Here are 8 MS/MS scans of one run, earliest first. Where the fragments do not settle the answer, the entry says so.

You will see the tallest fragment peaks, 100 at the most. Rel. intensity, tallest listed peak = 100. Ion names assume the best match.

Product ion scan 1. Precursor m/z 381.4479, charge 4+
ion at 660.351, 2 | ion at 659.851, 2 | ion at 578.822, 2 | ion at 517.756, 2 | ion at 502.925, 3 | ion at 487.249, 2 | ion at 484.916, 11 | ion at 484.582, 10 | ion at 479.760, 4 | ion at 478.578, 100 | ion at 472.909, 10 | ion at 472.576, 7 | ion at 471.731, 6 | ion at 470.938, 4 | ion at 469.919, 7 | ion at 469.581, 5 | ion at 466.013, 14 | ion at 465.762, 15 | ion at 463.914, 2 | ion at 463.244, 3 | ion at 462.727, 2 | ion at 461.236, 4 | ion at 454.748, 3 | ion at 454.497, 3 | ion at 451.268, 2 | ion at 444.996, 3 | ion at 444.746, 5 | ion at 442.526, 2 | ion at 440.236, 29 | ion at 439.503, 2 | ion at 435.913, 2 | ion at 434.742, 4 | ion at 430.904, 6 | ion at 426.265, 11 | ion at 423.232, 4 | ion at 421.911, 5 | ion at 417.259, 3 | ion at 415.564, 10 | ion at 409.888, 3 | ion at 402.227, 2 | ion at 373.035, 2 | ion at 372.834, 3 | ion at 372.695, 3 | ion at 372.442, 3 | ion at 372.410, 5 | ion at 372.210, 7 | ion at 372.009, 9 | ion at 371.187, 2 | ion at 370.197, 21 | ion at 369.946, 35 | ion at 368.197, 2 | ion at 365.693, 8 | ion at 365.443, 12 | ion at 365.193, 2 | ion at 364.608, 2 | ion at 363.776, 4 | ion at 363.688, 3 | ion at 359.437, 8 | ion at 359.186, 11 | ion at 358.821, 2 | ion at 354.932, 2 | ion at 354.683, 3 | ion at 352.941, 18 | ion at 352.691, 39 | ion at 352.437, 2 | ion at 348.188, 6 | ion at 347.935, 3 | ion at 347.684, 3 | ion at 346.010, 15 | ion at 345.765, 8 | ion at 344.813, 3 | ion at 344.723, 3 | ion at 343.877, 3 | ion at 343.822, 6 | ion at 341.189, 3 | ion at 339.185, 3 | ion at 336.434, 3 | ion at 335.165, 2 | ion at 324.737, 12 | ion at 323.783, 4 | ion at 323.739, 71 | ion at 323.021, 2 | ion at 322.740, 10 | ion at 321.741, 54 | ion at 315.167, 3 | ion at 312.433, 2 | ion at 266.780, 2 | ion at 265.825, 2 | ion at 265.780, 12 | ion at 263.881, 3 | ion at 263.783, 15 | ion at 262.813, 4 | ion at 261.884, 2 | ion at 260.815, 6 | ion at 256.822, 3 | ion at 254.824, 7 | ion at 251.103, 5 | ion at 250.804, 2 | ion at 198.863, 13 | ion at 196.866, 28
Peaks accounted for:
479.76: y9^2+
415.56: y12^3+
469.92: y13^3+
352.69: y13^4+
517.76: b9^2+
659.85: b12^2+
440.24: b12^3+
478.58: b13^3+
402.23: y8-H2O^2+
251.10: a2
352.94: y13^4+ 13C
660.35: b12^2+ 13C
Sequence: DYKSAHKGFKGVDA
Confidence in the match: good
Elemental formula: C68H103N19O21 | Intensity explained: 26% | Cleavages seen: 6 of 13 | Neutral mass: 1521.762 Da | Order taken from the database: K3-A5, H6-F9, K10-V12

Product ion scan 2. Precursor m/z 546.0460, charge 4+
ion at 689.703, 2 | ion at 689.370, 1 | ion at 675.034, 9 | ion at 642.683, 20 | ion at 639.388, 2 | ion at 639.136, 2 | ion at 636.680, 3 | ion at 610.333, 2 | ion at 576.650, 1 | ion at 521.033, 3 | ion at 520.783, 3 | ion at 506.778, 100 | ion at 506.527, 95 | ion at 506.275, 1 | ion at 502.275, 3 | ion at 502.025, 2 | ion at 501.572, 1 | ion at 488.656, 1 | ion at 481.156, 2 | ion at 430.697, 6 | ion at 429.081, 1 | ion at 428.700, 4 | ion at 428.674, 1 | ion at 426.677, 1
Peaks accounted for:
576.65: y17^3+
610.33: y18^3+
642.68: y19^3+
675.03: y20^3+
506.53: y20^4+
520.78: y21^4+
689.37: b21^3+
502.28: y11-NH3^2+
506.78: y20^4+ 13C
521.03: y21^4+ 13C
689.70: b21^3+ 13C
Sequence: TGPPTTQQPRPSGPGPAGRPKP
Confidence in the match: tentative
Neutral mass: 2180.155 Da

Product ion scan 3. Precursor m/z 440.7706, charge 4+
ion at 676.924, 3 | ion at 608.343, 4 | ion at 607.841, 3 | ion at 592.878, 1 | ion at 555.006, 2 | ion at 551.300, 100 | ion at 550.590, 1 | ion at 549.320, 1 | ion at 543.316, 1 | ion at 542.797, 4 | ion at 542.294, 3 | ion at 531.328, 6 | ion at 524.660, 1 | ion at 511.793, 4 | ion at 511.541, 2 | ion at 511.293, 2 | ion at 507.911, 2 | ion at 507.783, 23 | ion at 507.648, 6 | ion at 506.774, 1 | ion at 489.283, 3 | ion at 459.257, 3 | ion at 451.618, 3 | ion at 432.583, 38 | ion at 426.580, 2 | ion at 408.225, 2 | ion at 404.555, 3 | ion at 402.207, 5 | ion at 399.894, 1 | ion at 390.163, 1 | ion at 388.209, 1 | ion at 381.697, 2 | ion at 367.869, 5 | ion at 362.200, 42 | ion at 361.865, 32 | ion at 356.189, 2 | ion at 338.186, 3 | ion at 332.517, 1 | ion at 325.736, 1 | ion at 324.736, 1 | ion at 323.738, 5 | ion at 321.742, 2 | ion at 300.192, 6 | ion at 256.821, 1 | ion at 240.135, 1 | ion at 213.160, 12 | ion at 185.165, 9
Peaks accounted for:
592.88: y10^2+
676.92: y12^2+
451.62: y12^3+
507.65: y14^3+
531.33: y15^3+
555.01: y16^3+
240.14: b3
408.23: b5
Sequence: PAAPAPAEKTPVKKKAR
Confidence in the match: good
Elemental formula: C79H138N24O21 | Intensity explained: 7% | Cleavages seen: 5 of 16 | Neutral mass: 1759.053 Da | Order taken from the database: P4-A5, P6-A7, E8-R17

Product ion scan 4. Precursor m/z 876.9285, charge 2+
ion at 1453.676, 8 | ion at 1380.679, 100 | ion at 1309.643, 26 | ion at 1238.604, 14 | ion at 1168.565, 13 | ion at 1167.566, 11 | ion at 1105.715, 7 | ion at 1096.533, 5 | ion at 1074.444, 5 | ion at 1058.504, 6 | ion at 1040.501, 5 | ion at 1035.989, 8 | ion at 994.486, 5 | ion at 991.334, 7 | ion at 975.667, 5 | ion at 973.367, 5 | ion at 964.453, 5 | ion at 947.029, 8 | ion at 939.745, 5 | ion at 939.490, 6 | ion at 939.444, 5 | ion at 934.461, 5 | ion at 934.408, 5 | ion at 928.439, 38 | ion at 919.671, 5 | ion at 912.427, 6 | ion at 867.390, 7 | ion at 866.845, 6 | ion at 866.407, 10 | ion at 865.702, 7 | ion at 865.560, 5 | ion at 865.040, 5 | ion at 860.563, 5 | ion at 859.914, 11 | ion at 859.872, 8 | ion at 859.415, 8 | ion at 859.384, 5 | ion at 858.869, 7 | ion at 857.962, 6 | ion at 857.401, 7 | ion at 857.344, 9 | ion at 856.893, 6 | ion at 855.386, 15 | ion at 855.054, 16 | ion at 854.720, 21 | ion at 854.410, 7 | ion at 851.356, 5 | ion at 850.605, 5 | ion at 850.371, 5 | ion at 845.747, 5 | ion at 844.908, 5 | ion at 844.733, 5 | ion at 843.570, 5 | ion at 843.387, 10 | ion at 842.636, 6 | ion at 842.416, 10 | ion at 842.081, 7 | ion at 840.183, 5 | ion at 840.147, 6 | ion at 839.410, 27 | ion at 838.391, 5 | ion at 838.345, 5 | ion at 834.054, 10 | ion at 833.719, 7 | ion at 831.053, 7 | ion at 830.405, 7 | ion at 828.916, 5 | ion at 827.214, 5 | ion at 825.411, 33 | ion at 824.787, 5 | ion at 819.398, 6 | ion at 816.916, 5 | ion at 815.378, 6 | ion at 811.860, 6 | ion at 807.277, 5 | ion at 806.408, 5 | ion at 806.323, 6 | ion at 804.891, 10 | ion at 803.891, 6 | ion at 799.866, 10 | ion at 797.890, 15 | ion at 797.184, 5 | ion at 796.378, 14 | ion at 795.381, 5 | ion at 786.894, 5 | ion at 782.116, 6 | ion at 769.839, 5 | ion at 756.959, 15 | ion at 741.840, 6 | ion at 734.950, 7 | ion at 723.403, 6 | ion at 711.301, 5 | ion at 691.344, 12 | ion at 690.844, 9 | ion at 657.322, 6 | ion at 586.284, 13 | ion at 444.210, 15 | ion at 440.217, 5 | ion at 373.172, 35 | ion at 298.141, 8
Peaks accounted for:
373.17: y4
444.21: y5
586.28: y7
657.32: y8
825.41: y10
797.89: y18^2+
928.44: b10
1096.53: b12
1167.57: b13
1238.60: b14
1309.64: b15
1380.68: b16
690.84: b16^2+
803.89: b18^2+
839.41: b19^2+
795.38: b18-NH3^2+
830.41: b19-H2O^2+
298.14: int. EPA
691.34: b16^2+ 13C
1168.57: b13 13C
Sequence: ASPSAAEKGEPAAAAAPEAG
Confidence in the match: good
Elemental formula: C73H117N21O29 | Intensity explained: 42% | Cleavages seen: 9 of 19 | Neutral mass: 1751.842 Da | Order taken from the database: A1-S2, P3-E10, P11-A12, P17-E18

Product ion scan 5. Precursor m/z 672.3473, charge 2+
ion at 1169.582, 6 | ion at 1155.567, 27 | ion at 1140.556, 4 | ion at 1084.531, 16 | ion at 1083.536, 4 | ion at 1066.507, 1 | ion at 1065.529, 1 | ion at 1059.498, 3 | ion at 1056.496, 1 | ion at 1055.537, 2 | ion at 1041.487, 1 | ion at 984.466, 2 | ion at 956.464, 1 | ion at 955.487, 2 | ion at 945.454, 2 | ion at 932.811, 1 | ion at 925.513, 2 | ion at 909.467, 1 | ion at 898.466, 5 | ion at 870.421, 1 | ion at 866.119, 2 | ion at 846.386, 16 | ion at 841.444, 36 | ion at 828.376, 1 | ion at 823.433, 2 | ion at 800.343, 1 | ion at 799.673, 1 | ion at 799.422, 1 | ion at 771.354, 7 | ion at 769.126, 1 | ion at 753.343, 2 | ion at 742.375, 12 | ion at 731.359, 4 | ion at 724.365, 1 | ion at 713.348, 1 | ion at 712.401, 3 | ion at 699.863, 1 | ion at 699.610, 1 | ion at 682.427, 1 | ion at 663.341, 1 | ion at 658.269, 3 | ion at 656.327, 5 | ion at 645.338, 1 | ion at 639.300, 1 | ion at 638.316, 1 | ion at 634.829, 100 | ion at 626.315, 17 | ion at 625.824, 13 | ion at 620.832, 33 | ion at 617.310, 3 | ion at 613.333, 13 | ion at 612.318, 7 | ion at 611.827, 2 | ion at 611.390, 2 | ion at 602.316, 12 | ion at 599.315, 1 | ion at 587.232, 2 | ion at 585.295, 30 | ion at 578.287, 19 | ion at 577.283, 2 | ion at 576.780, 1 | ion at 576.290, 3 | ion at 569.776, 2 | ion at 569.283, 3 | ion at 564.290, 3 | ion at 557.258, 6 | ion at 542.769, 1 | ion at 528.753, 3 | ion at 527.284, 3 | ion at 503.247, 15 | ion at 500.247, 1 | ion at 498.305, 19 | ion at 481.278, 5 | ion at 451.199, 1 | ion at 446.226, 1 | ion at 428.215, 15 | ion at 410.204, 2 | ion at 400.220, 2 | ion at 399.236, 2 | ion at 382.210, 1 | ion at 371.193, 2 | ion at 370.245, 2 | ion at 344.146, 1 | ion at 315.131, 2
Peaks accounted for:
446.23: y5
503.25: y6
602.32: y7
731.36: y8
846.39: y9
945.45: y10
1059.50: y11
399.24: b4
498.31: b5
613.33: b6
742.38: b7
841.44: b8
898.47: b9
955.49: b10
1084.53: b11
542.77: b11^2+
1155.57: b12
578.29: b12^2+
634.83: b13^2+
371.19: y4-H2O
428.22: y5-H2O
713.35: y8-H2O
828.38: y9-H2O
1041.49: y11-H2O
1140.56: y12-H2O
382.21: b4-NH3
481.28: b5-NH3
724.37: b7-H2O
823.43: b8-H2O
569.28: b12-H2O^2+
569.78: b12-NH3^2+
625.82: b13-H2O^2+
626.32: b13-NH3^2+
663.34: p-H2O^2+
315.13: int. GGEA
344.15: int. VDE
Sequence: GKVNVDEVGGEALG
Confidence in the match: firm
Elemental formula: C56H94N16O22 | Intensity explained: 69% | Cleavages seen: 11 of 13 | Neutral mass: 1342.680 Da | Order taken from the database: G1-V3

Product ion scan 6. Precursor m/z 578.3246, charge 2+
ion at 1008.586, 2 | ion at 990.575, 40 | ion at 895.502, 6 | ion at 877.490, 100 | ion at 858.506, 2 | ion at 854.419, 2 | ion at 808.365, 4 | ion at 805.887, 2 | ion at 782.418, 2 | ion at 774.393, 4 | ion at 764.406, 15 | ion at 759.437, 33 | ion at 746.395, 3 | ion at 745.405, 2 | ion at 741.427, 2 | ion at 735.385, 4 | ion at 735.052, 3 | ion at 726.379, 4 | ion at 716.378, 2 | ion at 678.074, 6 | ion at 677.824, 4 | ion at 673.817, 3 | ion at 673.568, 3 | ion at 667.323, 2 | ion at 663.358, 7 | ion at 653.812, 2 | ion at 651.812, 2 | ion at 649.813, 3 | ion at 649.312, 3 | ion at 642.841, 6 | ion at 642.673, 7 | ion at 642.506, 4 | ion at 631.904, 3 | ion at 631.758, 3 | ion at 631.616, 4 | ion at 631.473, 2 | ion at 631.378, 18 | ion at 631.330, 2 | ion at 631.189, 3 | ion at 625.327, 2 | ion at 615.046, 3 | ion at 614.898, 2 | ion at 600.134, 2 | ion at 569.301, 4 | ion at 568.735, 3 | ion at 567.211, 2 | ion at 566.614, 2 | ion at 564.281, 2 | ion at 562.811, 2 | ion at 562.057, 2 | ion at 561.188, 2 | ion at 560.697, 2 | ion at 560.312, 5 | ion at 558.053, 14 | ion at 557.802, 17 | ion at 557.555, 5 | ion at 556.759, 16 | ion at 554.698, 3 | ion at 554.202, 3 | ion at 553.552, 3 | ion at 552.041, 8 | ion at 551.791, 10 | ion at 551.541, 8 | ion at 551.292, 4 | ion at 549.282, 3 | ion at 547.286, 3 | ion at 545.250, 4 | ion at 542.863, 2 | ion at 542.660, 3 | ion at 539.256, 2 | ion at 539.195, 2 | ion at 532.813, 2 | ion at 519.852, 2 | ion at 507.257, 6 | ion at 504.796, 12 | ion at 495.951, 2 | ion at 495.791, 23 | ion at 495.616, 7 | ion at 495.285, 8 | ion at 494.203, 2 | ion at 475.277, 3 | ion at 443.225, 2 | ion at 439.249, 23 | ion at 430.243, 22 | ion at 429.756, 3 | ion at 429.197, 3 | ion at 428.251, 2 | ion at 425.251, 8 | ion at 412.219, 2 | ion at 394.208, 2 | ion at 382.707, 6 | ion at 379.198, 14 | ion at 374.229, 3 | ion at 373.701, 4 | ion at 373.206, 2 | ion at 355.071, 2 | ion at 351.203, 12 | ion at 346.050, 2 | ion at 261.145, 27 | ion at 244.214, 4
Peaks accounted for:
261.15: y2
374.23: y3
475.28: y4
631.38: y5
759.44: y6
858.51: y7
429.76: y7^2+
782.42: b7
895.50: b8
1008.59: b9
504.80: b9^2+
741.43: y6-H2O
379.20: b4-H2O
507.26: b5-H2O
663.36: b6-H2O
764.41: b7-H2O
382.71: b7-H2O^2+
877.49: b8-H2O
439.25: b8-H2O^2+
990.58: b9-H2O
495.79: b9-H2O^2+
Sequence: EPAVQRTLLE
Confidence in the match: firm
Elemental formula: C50H86N14O17 | Intensity explained: 52% | Cleavages seen: 7 of 9 | Neutral mass: 1154.635 Da | Order taken from the database: E1-A3

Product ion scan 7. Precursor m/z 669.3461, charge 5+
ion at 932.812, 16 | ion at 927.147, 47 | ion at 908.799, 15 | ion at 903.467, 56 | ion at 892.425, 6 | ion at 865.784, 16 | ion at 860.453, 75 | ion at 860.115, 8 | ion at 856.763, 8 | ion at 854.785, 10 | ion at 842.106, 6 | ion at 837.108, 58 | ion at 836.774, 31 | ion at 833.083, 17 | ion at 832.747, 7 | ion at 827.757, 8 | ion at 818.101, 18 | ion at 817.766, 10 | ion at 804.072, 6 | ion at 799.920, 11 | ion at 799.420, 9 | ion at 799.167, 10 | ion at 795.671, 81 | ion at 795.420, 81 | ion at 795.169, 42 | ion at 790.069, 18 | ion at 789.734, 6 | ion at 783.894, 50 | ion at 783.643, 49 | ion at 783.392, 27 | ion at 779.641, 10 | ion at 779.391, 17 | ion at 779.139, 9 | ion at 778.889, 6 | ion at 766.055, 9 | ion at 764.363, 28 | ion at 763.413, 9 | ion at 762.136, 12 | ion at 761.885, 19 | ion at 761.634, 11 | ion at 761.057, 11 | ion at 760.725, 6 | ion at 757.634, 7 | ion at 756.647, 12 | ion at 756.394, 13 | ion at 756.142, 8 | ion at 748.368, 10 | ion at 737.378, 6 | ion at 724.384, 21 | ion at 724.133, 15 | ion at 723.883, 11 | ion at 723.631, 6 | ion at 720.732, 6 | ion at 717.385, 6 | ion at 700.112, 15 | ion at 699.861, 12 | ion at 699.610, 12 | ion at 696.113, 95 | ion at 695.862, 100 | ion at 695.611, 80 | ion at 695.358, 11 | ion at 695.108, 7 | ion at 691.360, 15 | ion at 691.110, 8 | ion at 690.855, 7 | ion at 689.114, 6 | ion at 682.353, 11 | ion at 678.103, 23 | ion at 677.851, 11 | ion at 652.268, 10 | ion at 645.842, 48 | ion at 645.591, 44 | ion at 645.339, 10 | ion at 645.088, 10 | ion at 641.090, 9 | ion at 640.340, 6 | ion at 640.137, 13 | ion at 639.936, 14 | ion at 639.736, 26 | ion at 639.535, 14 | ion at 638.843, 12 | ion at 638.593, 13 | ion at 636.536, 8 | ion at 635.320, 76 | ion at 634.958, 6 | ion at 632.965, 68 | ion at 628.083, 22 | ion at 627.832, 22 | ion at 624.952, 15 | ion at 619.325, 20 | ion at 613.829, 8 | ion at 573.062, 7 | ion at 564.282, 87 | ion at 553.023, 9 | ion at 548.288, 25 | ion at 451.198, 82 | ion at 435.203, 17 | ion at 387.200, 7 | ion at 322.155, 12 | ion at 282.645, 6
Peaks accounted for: no assignments
Sequence: no confident match
Neutral mass: 3341.694 Da

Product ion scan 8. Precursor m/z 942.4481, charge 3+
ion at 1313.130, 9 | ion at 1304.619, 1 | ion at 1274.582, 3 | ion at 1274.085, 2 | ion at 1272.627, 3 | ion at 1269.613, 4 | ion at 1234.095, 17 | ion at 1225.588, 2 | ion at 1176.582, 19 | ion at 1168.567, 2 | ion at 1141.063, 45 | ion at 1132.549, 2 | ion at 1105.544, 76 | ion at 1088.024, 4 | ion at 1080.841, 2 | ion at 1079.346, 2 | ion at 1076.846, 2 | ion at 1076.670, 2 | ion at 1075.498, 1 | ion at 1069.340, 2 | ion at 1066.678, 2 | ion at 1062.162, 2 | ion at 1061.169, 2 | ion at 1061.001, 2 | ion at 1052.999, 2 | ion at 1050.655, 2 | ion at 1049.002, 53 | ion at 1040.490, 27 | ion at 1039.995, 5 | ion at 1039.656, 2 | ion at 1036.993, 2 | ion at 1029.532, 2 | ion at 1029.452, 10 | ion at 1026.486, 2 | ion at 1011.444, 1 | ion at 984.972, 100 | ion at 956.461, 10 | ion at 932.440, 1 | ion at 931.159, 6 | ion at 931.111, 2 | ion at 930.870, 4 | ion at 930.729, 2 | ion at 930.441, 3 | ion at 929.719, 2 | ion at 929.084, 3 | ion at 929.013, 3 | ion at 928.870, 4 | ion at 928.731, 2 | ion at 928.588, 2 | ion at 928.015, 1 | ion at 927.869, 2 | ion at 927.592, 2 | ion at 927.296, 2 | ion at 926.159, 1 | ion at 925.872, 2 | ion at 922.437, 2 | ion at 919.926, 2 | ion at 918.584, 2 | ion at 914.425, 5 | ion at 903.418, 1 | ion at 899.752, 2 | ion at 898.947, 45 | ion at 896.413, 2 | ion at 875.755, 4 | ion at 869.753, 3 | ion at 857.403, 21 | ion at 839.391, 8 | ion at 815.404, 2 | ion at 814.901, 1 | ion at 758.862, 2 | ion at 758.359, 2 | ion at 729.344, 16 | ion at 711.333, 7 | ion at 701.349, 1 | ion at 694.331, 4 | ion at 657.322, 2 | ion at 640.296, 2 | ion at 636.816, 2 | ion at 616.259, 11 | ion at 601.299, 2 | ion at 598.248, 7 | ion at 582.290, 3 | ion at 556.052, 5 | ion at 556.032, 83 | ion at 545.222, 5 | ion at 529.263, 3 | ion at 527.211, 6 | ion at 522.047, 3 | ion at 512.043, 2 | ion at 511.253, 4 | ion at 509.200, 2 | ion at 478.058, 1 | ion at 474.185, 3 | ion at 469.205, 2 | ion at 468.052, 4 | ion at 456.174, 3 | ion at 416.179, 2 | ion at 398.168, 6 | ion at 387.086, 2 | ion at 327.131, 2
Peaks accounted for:
1049.00: y17^2+
1105.54: y18^2+
1141.06: y19^2+
1176.58: y20^2+
474.19: b4
545.22: b5
616.26: b6
729.34: b7
1040.00: y17-H2O^2+
1040.49: y17-NH3^2+
1132.55: y19-NH3^2+
456.17: b4-H2O
527.21: b5-H2O
598.25: b6-H2O
711.33: b7-H2O
701.35: a7
416.18: int. DQTA
Sequence: EDQTAALMAHLFEM[Oxidation]GFCDRQLNLR
Confidence in the match: tentative
Next best: EDQTAALM[Oxidation]AHLFEMGFCDRQLNLR (speculative)
The doubt is over which residue is modified.
Neutral mass: 2824.322 Da

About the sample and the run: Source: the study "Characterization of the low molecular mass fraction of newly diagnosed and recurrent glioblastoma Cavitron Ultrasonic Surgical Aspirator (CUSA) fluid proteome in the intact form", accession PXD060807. Sample organism: Homo sapiens. Sample details: material: CUSA fluid from 5-ALA negative periphery; clinical group: newly diagnosed glioblastoma; extract: <10 kDa filtrate, intact peptides (FASP); pooling: pooled across patients. No protease was used to prepare these peptides. The spectra were recorded on LTQ Orbitrap Elite.